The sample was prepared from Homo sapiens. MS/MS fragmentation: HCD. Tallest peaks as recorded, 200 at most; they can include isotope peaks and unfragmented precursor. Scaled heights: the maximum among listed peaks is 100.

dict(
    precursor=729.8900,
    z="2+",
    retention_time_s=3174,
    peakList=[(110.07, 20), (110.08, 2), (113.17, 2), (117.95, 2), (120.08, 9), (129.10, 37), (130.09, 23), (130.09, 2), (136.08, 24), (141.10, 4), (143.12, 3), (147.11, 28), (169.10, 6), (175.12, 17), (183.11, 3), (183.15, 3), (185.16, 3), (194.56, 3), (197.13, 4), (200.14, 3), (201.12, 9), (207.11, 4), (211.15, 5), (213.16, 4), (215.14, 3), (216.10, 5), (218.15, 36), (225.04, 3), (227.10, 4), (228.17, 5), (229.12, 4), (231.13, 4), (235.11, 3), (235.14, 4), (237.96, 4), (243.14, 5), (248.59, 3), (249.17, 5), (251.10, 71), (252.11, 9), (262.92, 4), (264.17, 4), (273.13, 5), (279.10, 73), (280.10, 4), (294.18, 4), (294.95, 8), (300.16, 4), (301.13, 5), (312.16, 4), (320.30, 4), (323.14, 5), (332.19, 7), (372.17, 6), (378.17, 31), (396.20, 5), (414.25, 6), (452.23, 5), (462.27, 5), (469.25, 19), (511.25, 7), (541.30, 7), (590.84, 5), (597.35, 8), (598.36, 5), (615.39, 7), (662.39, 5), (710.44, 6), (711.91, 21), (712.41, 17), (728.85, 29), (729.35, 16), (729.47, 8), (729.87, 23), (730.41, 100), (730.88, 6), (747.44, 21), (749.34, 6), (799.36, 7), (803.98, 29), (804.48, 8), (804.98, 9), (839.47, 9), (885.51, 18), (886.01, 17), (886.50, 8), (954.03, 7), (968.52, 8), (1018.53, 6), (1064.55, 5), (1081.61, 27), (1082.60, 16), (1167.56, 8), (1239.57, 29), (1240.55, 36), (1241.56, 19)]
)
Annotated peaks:
147.11 → y1 +K
218.15 → y2 +A
332.19 → y3 +N
469.25 → y4 +H
597.35 → y5 +K
710.44 → y6 +L
839.47 → y7 +E
968.52 → y8 +E
1081.61 → y9 +L
541.30 → y9++
590.84 → y10++ +V
279.10 → b2 +DY
378.17 → b3 +V
749.34 → b6 +LEE
129.10 → y1-H2O
130.09 → y1-NH3
200.14 → y2-H2O
201.12 → y2-NH3
251.10 → a2
185.16 → internal VL-CO
213.16 → internal VL
215.14 → internal LE-CO
243.14 → internal LE
252.11 → internal HN
323.14 → internal HNA
110.07 → Imm-H
136.08 → Imm-Y
280.10 → b2 isotope
598.36 → y5 isotope
Plausible peptides:
#1 DYVLEELKHNAK (90%)
Calculated monoisotopic mass: 1457.7514 Da
Mass error: +9.6 ppm
Share of listed intensity explained: 43%
Source protein: Proline dehydrogenase 1, mitochondrial (PRODH, O43272)
Location: 479-490
Organism: Homo sapiens
Measured neutral mass: 1457.765 Da
Order not shown by the fragments: D1-Y2